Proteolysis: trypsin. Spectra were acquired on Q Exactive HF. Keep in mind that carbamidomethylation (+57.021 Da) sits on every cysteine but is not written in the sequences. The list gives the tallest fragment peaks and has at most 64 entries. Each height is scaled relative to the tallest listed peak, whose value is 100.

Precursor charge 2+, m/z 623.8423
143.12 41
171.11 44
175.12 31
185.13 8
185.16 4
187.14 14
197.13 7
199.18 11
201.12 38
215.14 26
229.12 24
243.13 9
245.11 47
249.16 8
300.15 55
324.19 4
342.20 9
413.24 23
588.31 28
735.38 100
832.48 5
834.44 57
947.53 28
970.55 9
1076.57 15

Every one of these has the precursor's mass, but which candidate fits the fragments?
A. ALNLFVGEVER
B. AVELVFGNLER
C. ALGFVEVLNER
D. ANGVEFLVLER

(B)
b and y ions matched in the spectrum: 2 for A, 9 for B, 2 for C and 1 for D.

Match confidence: 0.99
Assignments: 175.12 y1 | 588.31 y5 | 735.38 y6 | 834.44 y7 | 947.53 y8 | 1076.57 y9 | 171.11 b2 | 300.15 b3 | 413.24 b4 | 143.12 a2 | 201.12 VE-CO internal | 215.14 EL-CO internal | 229.12 VE internal | 243.13 EL internal | 324.19 VEL-H2O internal | 342.20 VEL internal